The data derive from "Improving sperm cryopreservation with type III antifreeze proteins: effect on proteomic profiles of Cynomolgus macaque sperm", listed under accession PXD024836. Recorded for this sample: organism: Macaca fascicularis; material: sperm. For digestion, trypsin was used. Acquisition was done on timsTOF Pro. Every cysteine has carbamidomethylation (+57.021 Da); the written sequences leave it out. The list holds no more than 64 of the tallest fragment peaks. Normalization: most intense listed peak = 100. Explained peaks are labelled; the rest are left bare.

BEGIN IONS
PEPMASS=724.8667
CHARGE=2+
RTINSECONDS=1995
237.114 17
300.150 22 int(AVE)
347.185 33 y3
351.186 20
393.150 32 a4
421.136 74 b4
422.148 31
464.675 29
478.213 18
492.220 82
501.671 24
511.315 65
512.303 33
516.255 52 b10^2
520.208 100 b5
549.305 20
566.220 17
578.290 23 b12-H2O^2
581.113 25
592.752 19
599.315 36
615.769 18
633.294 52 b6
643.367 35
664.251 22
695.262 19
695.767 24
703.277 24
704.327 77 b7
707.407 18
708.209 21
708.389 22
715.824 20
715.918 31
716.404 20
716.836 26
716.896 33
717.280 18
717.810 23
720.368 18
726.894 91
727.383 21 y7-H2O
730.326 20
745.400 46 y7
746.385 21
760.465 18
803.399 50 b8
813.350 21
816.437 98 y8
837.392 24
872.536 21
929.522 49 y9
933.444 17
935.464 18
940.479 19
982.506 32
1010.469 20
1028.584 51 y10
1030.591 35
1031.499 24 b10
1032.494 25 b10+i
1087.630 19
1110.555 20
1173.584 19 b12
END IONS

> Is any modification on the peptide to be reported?
Affirmative: cyclisation to pyroglutamate on the N-terminus.

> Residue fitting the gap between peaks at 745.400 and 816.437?
With a residue mass of 71.037, alanine (A) matches the gap of 71.037.

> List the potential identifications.
(-17.03)-QDGHVLAVEVAAEK
Conf.: 99%
Other contenders: n/a

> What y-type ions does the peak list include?
y3, y7, y8, y9 and y10.